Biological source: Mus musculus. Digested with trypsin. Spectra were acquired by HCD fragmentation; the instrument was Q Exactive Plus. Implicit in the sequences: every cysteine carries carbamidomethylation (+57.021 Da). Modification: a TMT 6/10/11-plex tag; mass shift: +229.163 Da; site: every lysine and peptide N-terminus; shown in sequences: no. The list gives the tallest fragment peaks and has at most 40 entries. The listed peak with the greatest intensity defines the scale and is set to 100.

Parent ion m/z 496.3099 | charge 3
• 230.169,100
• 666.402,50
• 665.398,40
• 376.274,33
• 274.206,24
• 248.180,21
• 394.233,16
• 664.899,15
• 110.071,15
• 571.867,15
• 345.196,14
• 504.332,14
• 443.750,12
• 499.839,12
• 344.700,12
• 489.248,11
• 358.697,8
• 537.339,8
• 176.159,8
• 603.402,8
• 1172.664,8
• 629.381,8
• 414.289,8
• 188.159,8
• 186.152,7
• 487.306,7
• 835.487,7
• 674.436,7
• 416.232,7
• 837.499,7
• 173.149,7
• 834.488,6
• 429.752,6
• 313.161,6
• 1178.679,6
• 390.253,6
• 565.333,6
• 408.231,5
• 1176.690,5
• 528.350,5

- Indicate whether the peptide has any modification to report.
  No.

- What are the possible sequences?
  DSGPPAKK (confident)

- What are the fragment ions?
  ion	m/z
y1+	376.274
y5++	499.839
y6++	528.350
y7++	571.867
b1+	345.196
b3+	489.248
whole tag	230.169

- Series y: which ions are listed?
  y1, y5, y6 and y7.

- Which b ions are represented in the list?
  b1 and b3.